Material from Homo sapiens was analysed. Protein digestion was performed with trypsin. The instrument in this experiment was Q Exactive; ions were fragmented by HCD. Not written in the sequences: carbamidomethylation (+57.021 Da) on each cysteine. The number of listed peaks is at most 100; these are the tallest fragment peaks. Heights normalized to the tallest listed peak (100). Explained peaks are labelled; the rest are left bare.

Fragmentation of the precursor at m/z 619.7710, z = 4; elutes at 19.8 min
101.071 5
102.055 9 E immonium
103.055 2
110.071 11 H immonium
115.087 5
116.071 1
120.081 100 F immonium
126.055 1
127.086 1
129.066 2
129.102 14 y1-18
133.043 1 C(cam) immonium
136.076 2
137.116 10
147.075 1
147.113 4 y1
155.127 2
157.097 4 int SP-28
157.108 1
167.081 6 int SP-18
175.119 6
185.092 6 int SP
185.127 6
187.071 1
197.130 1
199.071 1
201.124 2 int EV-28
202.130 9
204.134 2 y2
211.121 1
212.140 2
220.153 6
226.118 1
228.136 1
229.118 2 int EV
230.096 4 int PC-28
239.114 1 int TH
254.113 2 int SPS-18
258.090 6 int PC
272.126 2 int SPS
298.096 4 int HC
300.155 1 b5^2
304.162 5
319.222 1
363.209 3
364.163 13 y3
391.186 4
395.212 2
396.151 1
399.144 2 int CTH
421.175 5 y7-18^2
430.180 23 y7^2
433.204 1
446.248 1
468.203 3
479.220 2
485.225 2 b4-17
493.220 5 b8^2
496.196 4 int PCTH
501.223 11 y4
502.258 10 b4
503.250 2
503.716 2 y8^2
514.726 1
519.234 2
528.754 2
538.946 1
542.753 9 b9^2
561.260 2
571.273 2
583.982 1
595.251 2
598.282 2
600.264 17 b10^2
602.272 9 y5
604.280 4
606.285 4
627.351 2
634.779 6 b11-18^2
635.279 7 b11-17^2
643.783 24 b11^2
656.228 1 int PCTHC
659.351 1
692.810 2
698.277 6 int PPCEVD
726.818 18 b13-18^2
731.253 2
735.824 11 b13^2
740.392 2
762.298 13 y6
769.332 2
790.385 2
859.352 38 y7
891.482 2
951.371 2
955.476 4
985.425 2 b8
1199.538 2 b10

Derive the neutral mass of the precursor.
Result 2475.055 Da; calc: (m/z − 1.00728) × 4.

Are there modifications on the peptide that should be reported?
The answer is no.

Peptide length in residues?
21 residues.

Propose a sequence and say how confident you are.
RCGKPPCEVDSPSFPCTHCGK [99%]

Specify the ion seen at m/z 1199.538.
That's b10 at m/z 1199.538, in other words the first 10 residues (RCGKPPCEVD), charge 1+.